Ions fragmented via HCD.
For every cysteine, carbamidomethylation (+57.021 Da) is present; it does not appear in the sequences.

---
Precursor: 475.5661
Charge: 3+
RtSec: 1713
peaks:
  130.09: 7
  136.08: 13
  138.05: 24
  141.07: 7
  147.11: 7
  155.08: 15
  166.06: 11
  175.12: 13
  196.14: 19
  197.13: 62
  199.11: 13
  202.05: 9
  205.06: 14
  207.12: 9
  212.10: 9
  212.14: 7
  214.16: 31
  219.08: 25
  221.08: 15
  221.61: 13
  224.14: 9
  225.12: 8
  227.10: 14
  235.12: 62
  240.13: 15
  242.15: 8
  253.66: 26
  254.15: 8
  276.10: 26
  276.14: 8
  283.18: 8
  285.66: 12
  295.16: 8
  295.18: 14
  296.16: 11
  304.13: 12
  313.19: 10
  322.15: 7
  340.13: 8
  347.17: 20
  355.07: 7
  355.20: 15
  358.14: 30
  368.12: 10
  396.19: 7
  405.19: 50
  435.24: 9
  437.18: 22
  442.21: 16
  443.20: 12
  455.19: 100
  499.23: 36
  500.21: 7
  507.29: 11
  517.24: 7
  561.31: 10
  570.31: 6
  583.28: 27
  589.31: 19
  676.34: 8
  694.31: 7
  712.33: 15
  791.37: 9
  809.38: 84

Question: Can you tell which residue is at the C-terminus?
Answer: Residue: aspartate (D).

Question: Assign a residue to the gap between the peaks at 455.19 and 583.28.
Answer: The gap comes to 128.09. The residue that fits is lysine (K), residue mass 128.09.

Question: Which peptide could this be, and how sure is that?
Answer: QLAM(+15.99)GVPEKPHSD (secure, 99%)

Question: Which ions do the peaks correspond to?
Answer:
455.19 y4
809.38 y7
235.12 internal PH
197.13 internal VP
405.19 y7++
499.23 b5-H2O
214.16 a2
358.14 y3
583.28 y5
276.10 internal AM(+15.99)G
219.08 internal AM(+15.99)
437.18 y4-H2O
589.31 internal PEKPH
442.21 b4-H2O
221.08 y2
712.33 y6
355.20 internal PEK
227.10 internal PE
205.06 internal M(+15.99)G
295.18 b3-H2O
199.11 internal PE-CO
304.13 internal M(+15.99)GV
443.20 b4-NH3
296.16 b3-NH3
313.19 b3
207.12 internal PH-CO
791.37 y7-H2O
224.14 b2-H2O
225.12 b2-NH3
254.15 internal GVP
676.34 internal PEKPHS
340.13 y3-H2O
242.15 b2
396.19 y7-H2O++
694.31 y6-H2O
500.21 b5-NH3
322.15 internal PHS
517.24 b5

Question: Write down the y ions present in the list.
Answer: y2, y3, y4, y5, y6 and y7.

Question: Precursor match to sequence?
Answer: -0.1 ppm, based on a calculated m/z of 475.5661.